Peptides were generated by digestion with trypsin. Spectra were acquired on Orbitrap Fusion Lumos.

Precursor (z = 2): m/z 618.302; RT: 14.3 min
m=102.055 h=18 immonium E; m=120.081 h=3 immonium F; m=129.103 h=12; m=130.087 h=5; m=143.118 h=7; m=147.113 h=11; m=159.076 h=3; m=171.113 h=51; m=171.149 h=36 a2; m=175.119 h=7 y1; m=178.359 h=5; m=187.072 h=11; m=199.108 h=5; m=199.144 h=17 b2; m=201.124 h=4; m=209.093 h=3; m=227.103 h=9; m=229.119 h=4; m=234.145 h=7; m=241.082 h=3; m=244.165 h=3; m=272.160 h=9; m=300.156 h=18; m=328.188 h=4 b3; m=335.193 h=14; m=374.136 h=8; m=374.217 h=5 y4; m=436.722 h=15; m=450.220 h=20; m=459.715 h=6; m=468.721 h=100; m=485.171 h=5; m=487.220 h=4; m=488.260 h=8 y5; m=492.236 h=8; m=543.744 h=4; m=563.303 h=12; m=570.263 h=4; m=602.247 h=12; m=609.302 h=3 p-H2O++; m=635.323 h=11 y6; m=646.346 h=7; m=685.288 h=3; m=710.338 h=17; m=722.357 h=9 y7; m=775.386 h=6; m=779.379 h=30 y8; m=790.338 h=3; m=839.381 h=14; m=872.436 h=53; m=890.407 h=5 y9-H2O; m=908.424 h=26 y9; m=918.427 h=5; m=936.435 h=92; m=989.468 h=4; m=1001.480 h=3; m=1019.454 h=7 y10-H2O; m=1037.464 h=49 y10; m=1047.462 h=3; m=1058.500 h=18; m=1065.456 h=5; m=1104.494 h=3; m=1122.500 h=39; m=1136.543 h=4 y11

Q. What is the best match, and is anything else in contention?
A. VVEEGSFNGAAR (0.99)